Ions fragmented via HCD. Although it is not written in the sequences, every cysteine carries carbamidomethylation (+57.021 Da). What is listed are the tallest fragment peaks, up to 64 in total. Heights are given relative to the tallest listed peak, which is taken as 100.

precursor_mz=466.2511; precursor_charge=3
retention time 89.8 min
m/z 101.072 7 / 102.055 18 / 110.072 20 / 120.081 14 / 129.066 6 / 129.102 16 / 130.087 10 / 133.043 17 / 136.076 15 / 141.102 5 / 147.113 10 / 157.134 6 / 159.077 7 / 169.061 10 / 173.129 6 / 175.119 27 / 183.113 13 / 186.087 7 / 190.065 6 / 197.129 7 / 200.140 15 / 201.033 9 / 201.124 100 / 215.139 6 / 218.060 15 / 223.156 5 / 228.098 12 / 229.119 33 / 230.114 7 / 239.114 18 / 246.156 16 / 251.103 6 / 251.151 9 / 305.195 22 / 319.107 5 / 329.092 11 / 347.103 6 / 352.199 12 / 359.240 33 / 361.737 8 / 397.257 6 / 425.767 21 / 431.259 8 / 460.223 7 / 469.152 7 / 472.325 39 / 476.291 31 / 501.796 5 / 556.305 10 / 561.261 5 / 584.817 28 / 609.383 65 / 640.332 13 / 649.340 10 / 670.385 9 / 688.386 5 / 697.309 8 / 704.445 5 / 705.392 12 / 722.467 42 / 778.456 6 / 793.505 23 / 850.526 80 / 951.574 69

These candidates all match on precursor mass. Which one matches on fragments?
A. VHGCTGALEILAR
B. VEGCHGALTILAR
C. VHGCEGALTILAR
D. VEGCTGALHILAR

D
Matched b and y ion counts: 5 for A, 10 for B, 5 for C and 18 for D.

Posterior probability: 99%
Peaks accounted for: 101.072 int GA-CO; 102.055 Imm-E; 110.072 Imm-H; 129.066 int GA; 133.043 Imm-C(cam); 159.077 int TG; 175.119 y(1); 190.065 int GC-CO; 201.124 a(2); 218.060 int GC; 223.156 int LH-CO; 229.119 b(2); 230.114 int TGA; 246.156 y(2); 251.151 int LH; 305.195 y(5)++; 319.107 int GCT; 329.092 int EGC-H2O; 347.103 int EGC; 359.240 y(3); 361.737 y(6)++; 397.257 y(7)++; 425.767 y(8)++; 472.325 y(4); 476.291 y(9)++; 556.305 y(10)++; 584.817 y(11)++; 609.383 y(5); 640.332 y(12)-H2O++; 649.340 y(12)++; 722.467 y(6); 793.505 y(7); 850.526 y(8); 951.574 y(9)